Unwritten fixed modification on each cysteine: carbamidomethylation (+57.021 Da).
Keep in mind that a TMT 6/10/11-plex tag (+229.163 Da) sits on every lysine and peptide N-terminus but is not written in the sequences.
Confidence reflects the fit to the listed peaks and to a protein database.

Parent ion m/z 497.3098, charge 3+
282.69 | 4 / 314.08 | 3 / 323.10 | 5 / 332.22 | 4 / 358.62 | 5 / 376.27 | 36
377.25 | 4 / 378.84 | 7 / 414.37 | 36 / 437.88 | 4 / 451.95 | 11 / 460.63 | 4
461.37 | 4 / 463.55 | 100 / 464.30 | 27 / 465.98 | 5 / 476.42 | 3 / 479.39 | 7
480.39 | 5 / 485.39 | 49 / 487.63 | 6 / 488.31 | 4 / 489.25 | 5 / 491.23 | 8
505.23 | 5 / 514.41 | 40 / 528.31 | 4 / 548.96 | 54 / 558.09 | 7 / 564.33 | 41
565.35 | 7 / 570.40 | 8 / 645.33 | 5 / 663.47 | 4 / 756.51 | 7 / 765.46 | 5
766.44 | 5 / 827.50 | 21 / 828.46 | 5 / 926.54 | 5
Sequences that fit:
1. QVIWAVTSK, 99%
Mods: only the fixed ones; Formula: C64[13C]8H118N14[15N]2O17; Calculated mass: 1488.9070 Da; Bonds covered: 6 of 8; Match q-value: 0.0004; Organism: Synechococcus elongatus; Residues the ladder does not order: Q1-I3
Assignments: 282.69: y3 2+; 332.22: y4 2+; 376.27: y1; 377.25: y1 isotope; 378.84: b4 2+; 414.37: b5 2+; 451.95: y6-H2O 2+; 463.55: b6 2+ or y2; 491.23: precursor-H2O 3+; 514.41: b7 2+; 548.96: b8-H2O 2+; 564.33: y3; 565.35: y3 isotope; 570.40: b3; 663.47: y4; 756.51: b4; 827.50: b5; 828.46: b5 isotope; 926.54: b6

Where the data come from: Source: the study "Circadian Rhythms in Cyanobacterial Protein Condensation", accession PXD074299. The analysed material came from Synechococcus elongatus PCC 7942 = FACHB-805. Recorded for this sample: strain: PCC 7942; time: dusk; extract: soluble supernatant fraction. Protein cleavage by trypsin. Fragmentation: CID; instrument: Orbitrap Fusion Lumos. Low-resolution MS/MS; allow 0.5 m/z on fragment masses.